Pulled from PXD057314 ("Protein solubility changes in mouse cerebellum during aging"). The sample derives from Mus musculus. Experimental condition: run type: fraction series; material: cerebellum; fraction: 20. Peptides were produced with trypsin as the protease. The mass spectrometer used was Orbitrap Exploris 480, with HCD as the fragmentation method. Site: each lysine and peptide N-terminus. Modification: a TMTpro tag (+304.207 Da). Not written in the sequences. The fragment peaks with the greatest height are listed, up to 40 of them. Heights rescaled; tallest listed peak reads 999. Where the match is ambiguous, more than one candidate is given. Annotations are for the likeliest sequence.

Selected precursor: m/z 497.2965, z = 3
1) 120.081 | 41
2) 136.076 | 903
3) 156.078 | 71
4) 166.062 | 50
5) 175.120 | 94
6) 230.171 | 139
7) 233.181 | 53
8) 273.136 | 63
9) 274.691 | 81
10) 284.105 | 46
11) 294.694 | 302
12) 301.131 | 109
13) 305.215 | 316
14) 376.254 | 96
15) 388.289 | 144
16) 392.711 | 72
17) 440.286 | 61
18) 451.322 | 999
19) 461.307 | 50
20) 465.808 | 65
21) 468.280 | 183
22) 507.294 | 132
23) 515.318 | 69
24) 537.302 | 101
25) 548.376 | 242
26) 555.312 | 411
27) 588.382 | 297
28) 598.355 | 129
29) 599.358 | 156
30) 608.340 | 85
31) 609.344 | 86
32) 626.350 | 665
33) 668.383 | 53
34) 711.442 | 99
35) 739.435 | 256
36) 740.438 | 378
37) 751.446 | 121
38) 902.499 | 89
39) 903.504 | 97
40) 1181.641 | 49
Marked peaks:
* 451.322 = y1 +K
* 588.382 = y2 +H
* 294.694 = y2++
* 751.446 = y3 +Y
* 468.280 = b1 +Y
* 555.312 = b2 +S
* 626.350 = b3 +A
* 739.435 = b4 +I
* 902.499 = b5 +Y
* 537.302 = b2-H2O
* 608.340 = b3-H2O
* 440.286 = a1
* 598.355 = a3
* 711.442 = a4
* 273.136 = int(YH-CO)
* 301.131 = int(YH)
* 136.076 = imm Y
* 305.215 = intact tag
* 903.504 = b5 13C
Candidate peptides: {"YSAIYHK": "confident"}
Chemical formula: C58[13C]14H110N12[15N]4O17 | Theoretical neutral mass: 1488.8586 Da | Error: +6.1 ppm | Share of listed intensity explained: 71% | Backbone bonds with an ion: 6 of 6 | Protein: Transmembrane protein 53 (Tmem53, Q9D0Z3) | Protein positions: 52-58 | Organism: Mus musculus